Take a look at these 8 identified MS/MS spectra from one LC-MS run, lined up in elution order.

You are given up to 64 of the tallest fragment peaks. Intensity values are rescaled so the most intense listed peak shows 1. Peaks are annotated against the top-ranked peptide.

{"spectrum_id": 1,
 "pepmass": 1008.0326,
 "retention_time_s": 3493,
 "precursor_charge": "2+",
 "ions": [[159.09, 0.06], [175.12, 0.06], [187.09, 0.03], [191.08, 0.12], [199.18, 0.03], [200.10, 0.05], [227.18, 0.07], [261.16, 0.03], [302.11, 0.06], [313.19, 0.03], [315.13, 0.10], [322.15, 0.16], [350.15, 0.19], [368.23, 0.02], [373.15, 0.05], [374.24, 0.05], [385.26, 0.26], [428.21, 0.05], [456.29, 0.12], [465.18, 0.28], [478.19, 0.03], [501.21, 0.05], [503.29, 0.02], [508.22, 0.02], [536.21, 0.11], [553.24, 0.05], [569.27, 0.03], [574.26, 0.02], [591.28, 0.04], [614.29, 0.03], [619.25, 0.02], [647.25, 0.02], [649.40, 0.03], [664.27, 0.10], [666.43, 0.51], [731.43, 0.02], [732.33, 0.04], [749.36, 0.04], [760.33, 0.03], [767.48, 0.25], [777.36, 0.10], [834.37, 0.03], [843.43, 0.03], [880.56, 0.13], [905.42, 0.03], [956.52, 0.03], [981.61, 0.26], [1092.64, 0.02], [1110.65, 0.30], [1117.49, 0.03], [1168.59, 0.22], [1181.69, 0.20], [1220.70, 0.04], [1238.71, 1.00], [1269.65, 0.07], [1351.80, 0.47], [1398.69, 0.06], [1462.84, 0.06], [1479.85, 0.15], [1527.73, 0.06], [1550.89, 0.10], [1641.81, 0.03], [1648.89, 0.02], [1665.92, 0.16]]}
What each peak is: y1 +R = 175.12; y3 +PI = 385.26; y4 +A = 456.29; y6 +PI = 666.43; y7 +T = 767.48; y8 +L = 880.56; y9 +T = 981.61; y10 +E = 1110.65; y11 +A = 1181.69; y12 +G = 1238.71; y13 +L = 1351.80; y14 +Q = 1479.85; y15 +A = 1550.89; y16 +D = 1665.92; b2 +YW = 350.15; b3 +D = 465.18; b4 +A = 536.21; b5 +Q = 664.27; b6 +L = 777.36; b7 +G = 834.37; b8 +A = 905.42; y3-NH3 = 368.23; y6-NH3 = 649.40; y10-H2O = 1092.64; y12-H2O = 1220.70; y14-NH3 = 1462.84; y14-H2O^2 = 731.43; y16-NH3 = 1648.89; b5-NH3 = 647.25; b6-NH3 = 760.33; b10-H2O = 1117.49; a2 = 322.15; a4 = 508.22; a6 = 749.36; internal AQ = 200.10; internal WD = 302.11; internal AQL = 313.19; internal DAQ = 315.13; internal WDA = 373.15; internal DAQL = 428.21; internal WDAQ = 501.21; W immonium = 159.09
Match: YWDAQLGAETLTPIAPIR (almost certain)
Modified residues: none
Share of listed intensity explained: 84%
Likely co-fragmented peptide: ILFLEETPDLSQQDPIR [z=2] - b2 = 227.18; b3 = 374.24; y7 = 843.43; y8 = 956.52; y10 = 1168.59; y11 = 1269.65; y12 = 1398.69; y13 = 1527.73

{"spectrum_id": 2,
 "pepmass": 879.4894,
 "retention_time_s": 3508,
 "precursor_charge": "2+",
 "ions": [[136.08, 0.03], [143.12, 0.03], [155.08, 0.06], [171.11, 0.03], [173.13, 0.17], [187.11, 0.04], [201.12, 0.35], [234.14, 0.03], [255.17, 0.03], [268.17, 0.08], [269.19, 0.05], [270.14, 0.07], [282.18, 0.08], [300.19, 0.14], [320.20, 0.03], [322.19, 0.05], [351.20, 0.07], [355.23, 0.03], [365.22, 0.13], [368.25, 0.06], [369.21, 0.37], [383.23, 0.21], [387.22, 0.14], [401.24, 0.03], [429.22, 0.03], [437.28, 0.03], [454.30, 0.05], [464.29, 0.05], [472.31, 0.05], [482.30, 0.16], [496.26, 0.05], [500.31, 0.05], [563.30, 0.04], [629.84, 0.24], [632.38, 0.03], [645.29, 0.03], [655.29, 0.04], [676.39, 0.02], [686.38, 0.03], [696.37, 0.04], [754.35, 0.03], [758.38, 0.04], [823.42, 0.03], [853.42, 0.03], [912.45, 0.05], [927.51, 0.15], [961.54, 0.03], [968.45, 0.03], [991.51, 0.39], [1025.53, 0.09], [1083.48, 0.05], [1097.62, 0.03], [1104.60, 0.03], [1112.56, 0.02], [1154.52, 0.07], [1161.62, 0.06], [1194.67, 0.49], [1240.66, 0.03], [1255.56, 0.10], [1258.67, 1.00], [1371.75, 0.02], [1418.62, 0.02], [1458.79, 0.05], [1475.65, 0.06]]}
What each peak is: y2 +SK = 234.14; y5 +SEI = 563.30; y6 +I = 676.39; y7 +M[Oxidation] = 823.42; y9 +PA = 991.51; y9^2 = 496.26; y10 +L = 1104.60; y11 +G = 1161.62; y12 +P = 1258.67; y12^2 = 629.84; y13 +L = 1371.75; y13^2 = 686.38; y14 +S = 1458.79; b2 +SL = 201.12; b3 +V = 300.19; b4 +S = 387.22; b5 +L = 500.31; y9-CH4SO = 927.51; y11-CH4SO = 1097.62; y12-CH4SO = 1194.67; y12-H2O = 1240.66; b3-H2O = 282.18; b4-H2O = 369.21; b5-H2O = 482.30; a2 = 173.13; a5 = 472.31; internal PG = 155.08; internal VS = 187.11; internal LPG = 268.17; internal PGLP = 365.22; internal LPAM[Oxidation] = 429.22; internal PAM[Oxidation]ISE = 645.29
Match: SLVSLPGLPAM[Oxidation]ISEISK (almost certain)
Modified residues: oxidation on M11
Share of listed intensity explained: 74%
Likely co-fragmented peptide: GILGYTADDVVSMDFR [z=2] - b2 = 171.11; y2 = 322.19; y5 = 655.29; y6 = 754.35; y7 = 853.42; y8 = 968.45; y9 = 1083.48; y10 = 1154.52; y11 = 1255.56; y12 = 1418.62; y13 = 1475.65

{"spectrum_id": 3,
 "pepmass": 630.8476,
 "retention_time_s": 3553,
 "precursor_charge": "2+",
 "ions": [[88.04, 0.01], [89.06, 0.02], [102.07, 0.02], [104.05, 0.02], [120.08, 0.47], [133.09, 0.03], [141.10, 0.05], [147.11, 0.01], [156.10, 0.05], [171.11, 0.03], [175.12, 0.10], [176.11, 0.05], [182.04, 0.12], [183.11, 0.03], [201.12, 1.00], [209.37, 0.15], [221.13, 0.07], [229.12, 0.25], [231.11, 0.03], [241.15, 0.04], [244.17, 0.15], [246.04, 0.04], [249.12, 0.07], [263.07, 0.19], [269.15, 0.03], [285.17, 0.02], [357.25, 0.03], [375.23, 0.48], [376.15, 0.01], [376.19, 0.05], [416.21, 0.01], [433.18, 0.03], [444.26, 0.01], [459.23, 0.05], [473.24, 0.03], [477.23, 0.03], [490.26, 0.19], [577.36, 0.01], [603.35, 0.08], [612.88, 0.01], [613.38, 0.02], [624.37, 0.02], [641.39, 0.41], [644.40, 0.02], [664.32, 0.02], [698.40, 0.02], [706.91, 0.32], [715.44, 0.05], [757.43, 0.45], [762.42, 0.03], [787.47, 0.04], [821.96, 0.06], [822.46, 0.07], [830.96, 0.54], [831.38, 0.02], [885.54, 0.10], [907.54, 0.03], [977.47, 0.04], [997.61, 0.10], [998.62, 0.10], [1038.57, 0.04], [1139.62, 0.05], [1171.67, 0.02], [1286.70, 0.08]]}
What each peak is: y1 +K = 147.11; y2 +P = 244.17; y3 +L = 357.25; y6 +SSL = 644.40; y7 +A = 715.44; y9 +GL = 885.54; y10 +L = 998.62; b2 +DM[Oxidation] = 263.07; b3 +L = 376.15; b4 +G = 433.18; a1 = 88.04; M immonium = 104.05
Match: DM[Oxidation]LGLASSLLPK (highly likely)
Modified residues: oxidation on M2
Share of listed intensity explained: 11%

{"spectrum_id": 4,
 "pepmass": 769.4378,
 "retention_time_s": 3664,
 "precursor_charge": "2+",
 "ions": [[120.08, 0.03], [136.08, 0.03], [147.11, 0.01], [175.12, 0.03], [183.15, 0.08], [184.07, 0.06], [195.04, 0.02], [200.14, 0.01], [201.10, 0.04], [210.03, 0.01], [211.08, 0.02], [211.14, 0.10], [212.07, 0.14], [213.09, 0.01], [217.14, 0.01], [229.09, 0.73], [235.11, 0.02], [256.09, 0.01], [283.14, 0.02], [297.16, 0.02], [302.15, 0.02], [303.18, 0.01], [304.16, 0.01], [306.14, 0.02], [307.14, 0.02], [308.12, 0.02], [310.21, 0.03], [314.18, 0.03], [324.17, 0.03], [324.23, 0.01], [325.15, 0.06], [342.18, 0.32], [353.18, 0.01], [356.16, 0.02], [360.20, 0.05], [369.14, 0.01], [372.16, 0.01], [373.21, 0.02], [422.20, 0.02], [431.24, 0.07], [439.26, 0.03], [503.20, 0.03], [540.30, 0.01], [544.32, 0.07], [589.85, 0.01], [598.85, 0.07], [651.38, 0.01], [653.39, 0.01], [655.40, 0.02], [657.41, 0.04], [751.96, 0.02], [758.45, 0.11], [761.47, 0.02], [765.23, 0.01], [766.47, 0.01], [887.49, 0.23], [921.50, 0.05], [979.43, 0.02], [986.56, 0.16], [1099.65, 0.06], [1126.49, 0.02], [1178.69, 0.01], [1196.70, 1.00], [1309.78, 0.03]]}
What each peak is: y1 +R = 175.12; y3 +GA = 303.18; y4 +G = 360.20; y5 +A = 431.24; y6 +L = 544.32; y7 +L = 657.41; y8 +T = 758.45; y9 +E = 887.49; y10 +V = 986.56; y11 +L = 1099.65; y12 +P = 1196.70; y12^2 = 598.85; y13 +L = 1309.78; y13^2 = 655.40; b2 +NN = 229.09; b3 +L = 342.18; b6 +PLV = 651.38; y12-H2O^2 = 589.85; b2-H2O = 211.08; b2-NH3 = 212.07; b3-H2O = 324.17; b3-NH3 = 325.15; b4-NH3 = 422.20; a2 = 201.10; a3 = 314.18; internal LP-CO = 183.15; internal LP = 211.14; internal PLV = 310.21; internal LPL = 324.23; internal PLVE = 439.26; internal PLVET = 540.30; internal PLVETL = 653.39
Match: NNLPLVETLLAGGAR (almost certain)
Modified residues: none
Share of listed intensity explained: 86%

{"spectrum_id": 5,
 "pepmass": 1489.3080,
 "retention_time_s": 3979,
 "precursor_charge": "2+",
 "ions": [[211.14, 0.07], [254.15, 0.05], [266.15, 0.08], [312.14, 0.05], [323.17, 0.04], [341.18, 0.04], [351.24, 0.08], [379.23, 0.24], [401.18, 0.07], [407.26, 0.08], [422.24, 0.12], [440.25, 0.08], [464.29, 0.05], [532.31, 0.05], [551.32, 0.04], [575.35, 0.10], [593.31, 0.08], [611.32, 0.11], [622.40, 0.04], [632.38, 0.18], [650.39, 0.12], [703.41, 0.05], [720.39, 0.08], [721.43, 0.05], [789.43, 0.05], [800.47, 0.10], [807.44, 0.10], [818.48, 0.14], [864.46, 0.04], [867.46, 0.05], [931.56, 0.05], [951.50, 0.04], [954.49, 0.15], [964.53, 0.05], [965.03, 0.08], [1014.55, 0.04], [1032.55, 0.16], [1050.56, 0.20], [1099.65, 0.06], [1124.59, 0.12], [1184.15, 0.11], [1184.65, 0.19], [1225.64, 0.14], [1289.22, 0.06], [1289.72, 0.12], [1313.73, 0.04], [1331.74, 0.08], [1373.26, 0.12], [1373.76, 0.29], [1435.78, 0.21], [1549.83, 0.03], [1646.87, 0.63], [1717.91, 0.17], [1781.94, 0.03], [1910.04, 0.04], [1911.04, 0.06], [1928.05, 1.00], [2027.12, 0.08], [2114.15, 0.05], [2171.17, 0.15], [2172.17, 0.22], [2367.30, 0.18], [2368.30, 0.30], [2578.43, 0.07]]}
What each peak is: y6 = 532.31; y8 +ST = 720.39; y9 +F = 867.46; y10 +S = 954.49; y12 +GL = 1124.59; y13 +T = 1225.64; y15 +PI = 1435.78; y16 +N = 1549.83; y17 +P = 1646.87; y18 +A = 1717.91; y20 +PL = 1928.05; y20^2 = 964.53; y21 +V = 2027.12; y22 +S = 2114.15; y23 +G = 2171.17; y25 +PV = 2367.30; y25^2 = 1184.15; y27^2 +PL = 1289.22; y29^2 +PA = 1373.26; b4 = 401.18; b6 +PL = 611.32; b8 +PV = 807.44; b9 +G = 864.46; b10 +S = 951.50; b11 +V = 1050.56; b14 +PLA = 1331.74; b20 = 1911.04; y20-H2O = 1910.04; b3-H2O = 312.14; b6-H2O = 593.31; b8-H2O = 789.43; b11-H2O = 1032.55; b14-H2O = 1313.73; internal PL = 211.14; internal PVG = 254.15; internal PAP = 266.15; internal PVGS = 341.18; internal PAPL = 379.23; internal PLPV = 407.26; internal PNPI = 422.24; internal PVGSV = 440.25; internal PLPVG = 464.29; internal PLPVGS = 551.32; internal PAPLPV = 575.35; y20^2 M+1 = 965.03; y25^2 M+1 = 1184.65; y27^2 M+1 = 1289.72; y29^2 M+1 = 1373.76; y23 M+1 = 2172.17; y25 M+1 = 2368.30
Match: MTPAPLPVGSVPLAPNPITGLSFSTGGSAIK (almost certain)
Modified residues: none
Share of listed intensity explained: 86%

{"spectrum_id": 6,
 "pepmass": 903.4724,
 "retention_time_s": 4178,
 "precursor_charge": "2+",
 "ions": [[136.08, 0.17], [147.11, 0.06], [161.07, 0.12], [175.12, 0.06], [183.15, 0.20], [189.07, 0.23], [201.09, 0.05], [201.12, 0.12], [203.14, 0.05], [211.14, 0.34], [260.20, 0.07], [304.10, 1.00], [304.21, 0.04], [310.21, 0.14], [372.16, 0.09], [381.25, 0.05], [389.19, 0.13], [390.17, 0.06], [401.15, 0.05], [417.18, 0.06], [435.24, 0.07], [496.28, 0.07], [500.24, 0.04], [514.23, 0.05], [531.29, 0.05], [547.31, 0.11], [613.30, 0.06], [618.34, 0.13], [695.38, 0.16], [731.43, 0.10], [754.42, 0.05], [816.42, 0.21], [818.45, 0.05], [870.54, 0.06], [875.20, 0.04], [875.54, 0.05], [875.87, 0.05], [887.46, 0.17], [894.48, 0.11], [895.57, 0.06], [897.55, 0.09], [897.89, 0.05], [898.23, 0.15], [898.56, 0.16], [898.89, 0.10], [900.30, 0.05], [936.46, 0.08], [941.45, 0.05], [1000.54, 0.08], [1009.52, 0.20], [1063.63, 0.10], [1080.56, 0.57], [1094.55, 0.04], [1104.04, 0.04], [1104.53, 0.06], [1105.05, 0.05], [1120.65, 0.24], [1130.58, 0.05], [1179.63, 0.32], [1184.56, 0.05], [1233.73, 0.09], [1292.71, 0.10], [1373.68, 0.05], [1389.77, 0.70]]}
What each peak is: y1 +K = 147.11; y2 +L = 260.20; y5 +SAE = 547.31; y6 +A = 618.34; y7 +L = 731.43; y9 +DY = 1009.52; y10 +A = 1080.56; y11 +V = 1179.63; y12 +L = 1292.71; y13 +P = 1389.77; y13^2 = 695.38; b2 +GM = 189.07; b3 +D = 304.10; b4 +L = 417.18; b5 +P = 514.23; a2 = 161.07; a4 = 389.19; internal LP-CO = 183.15; internal AE = 201.09; internal LP = 211.14; internal PLV = 310.21; internal PLVA = 381.25; internal PLVAD = 496.28; Y immonium = 136.08
Match: GMDLPLVADYLASAELK (almost certain)
Modified residues: none
Share of listed intensity explained: 63%

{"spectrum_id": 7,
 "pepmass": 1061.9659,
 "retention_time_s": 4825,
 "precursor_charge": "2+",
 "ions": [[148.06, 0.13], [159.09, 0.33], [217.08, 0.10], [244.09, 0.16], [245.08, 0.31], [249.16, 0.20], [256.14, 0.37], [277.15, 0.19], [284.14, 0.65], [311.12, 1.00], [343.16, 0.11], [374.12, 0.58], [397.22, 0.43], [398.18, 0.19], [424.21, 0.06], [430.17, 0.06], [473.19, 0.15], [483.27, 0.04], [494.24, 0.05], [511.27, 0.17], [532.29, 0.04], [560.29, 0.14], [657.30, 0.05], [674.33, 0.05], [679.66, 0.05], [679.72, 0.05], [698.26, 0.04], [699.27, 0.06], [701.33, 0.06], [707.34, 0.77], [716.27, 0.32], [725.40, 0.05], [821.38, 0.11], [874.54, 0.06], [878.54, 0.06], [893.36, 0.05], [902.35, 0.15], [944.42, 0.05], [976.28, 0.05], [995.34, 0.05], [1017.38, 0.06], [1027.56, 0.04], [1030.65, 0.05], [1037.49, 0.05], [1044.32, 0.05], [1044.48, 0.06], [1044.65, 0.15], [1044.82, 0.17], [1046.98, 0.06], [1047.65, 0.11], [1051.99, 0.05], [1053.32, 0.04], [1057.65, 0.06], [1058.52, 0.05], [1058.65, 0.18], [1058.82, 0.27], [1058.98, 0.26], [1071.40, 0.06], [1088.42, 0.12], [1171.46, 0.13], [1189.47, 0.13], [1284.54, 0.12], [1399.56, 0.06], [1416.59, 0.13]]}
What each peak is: y1 +E = 148.06; y2 +Y = 311.12; y3 +L = 424.21; y5 +PW = 707.34; y6 +N = 821.38; b2 +DE = 245.08; b3 +E = 374.12; b4 +V = 473.19; b6 +NE = 716.27; b7 +W = 902.35; b8 +D = 1017.38; b9 +A = 1088.42; b10 +T = 1189.47; b12 +LN = 1416.59; b6-H2O = 698.26; b9-NH3 = 1071.40; b10-H2O = 1171.46; b11-H2O = 1284.54; b12-NH3 = 1399.56; a2 = 217.08; internal NE = 244.09; internal LY-CO = 249.16; internal PW-CO = 256.14; internal LY = 277.15; internal PW = 284.14; internal EVN = 343.16; internal PWL = 397.22; internal NPW = 398.18; internal NEW = 430.17; internal LNPW = 511.27; internal PWLY = 560.29; W immonium = 159.09
Match: DEEVNEWDATLNPWLYE (almost certain)
Modified residues: none
Share of listed intensity explained: 75%

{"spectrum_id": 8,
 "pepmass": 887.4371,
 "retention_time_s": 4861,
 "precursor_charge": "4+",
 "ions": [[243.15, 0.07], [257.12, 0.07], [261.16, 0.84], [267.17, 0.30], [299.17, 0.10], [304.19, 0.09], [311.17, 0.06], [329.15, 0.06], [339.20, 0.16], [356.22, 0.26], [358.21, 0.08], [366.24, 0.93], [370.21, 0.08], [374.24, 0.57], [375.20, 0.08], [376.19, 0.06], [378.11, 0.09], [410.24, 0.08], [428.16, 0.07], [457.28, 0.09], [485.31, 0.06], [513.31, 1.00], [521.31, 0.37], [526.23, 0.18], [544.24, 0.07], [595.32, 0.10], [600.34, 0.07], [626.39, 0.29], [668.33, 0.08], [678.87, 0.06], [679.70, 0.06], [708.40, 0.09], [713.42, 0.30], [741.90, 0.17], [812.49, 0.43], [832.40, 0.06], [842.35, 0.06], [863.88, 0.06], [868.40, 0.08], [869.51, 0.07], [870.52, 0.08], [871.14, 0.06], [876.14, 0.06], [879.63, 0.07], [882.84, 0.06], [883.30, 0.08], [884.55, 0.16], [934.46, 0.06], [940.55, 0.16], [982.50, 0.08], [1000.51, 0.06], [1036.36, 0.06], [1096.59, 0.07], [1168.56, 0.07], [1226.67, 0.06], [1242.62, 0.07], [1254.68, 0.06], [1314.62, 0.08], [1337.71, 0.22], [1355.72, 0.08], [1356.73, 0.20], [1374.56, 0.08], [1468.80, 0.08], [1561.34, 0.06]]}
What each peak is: b3 +LLE = 356.22; b5 +PF = 600.34; b6 +L = 713.42; b7 +V = 812.49; b8 +Q = 940.55; b11 +ADQ = 1254.68; b12 +T = 1355.72; b13 +I = 1468.80; b12-H2O = 1337.71; a11 = 1226.67
Match: LLEPFLVQADQTILGQAPAAVAEEEAEM[Oxidation]M[Oxidation]TLGE (highly likely)
Modified residues: oxidation on M28 and oxidation on M29
Share of listed intensity explained: 18%

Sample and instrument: Species: Synechocystis sp. PCC 6803 substr. GT-I. Experimental condition: strain: PCC 6803 substrain GT-I; material: cells; medium: BG-11; setting: turbidostat photobioreactor, artificial day-night light regime, 7% CO2. enzyme=trypsin. The measurements used Q Exactive HF as the mass spectrometer and HCD for fragmentation.